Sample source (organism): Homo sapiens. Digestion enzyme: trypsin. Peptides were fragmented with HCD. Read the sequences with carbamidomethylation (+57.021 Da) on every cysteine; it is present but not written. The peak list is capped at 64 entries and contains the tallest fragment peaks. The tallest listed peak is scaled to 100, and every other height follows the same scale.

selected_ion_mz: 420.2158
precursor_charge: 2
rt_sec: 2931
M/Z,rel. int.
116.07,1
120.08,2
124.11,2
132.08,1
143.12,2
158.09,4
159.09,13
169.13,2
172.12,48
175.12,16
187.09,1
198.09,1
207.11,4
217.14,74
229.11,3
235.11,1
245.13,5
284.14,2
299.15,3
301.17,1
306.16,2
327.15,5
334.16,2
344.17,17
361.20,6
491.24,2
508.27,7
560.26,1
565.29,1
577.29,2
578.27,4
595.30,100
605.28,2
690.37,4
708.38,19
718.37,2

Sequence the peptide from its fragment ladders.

Precursor (2+) at m/z 420.2158: neutral mass 838.417 Da.

y ladder, starting at 19.018 for water plus a proton, read from the C-terminus:
y1 175.12: +156.10 = R
y2 361.20: +186.08 = W
y3 508.27: +147.07 = F
y4 595.30: +87.03 = S
y5 708.38: +113.08 = L/I
Taking the last y ion from MH+ leaves 131.04 = M

Peptide: MISFWR | calculated mass: 838.416 Da. Caveat: nothing in these steps tells L from I.

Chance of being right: 99%
Fragment matches: 120.08: F immonium, 158.09: y1-NH3, 159.09: W immonium, 175.12: y1, 207.11: internal SF-CO, 217.14: a2, 235.11: internal SF, 245.13: b2, 306.16: internal FW-CO, 334.16: internal FW, 344.17: y2-NH3, 361.20: y2, 491.24: y3-NH3, 508.27: y3, 577.29: y4-H2O, 578.27: y4-NH3, 595.30: y4, 690.37: y5-H2O, 708.38: y5